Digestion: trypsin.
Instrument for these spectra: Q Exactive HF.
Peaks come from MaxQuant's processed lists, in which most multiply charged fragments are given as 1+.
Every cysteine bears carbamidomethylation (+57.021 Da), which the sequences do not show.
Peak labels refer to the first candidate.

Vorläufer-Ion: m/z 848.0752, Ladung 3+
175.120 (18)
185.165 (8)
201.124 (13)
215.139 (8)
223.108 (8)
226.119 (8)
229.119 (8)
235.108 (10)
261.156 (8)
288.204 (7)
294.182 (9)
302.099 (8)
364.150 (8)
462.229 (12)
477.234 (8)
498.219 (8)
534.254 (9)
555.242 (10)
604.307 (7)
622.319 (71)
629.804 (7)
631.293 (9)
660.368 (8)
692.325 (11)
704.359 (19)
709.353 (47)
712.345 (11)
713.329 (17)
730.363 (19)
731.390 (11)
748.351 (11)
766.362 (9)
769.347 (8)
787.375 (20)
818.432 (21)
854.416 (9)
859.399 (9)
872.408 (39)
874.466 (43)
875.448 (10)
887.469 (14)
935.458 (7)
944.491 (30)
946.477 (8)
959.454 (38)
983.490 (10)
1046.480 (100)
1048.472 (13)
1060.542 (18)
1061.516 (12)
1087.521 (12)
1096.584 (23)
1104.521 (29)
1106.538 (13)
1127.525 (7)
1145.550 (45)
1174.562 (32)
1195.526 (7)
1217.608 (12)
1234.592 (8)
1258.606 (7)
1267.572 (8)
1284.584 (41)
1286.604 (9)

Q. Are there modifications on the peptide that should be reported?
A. No, there is none to report.

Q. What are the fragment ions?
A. 201.12 is SL internal, 235.11 is SF internal, 294.18 is y2, 302.10 is DGE internal, 498.22 is PVDGE internal, 604.31 is y6-H2O, 622.32 is y6, 631.29 is b6, 692.33 is y7-NH3, 709.35 is y7, 712.35 is b7-H2O, 713.33 is b7-NH3, 730.36 is b7, 787.38 is b8, 854.42 is y8-H2O, 872.41 is y8, 959.45 is y9, 983.49 is b10, 1046.48 is y10, 1061.52 is y21-NH3 2+, 1127.53 is y11-H2O, 1145.55 is y11, 1267.57 is b13-NH3, 1284.58 is b13

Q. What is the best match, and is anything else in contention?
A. CVGSLNVGPVDGEIVSSYSPGSSFK
P(correct): 0.99
Runners-up: none in contention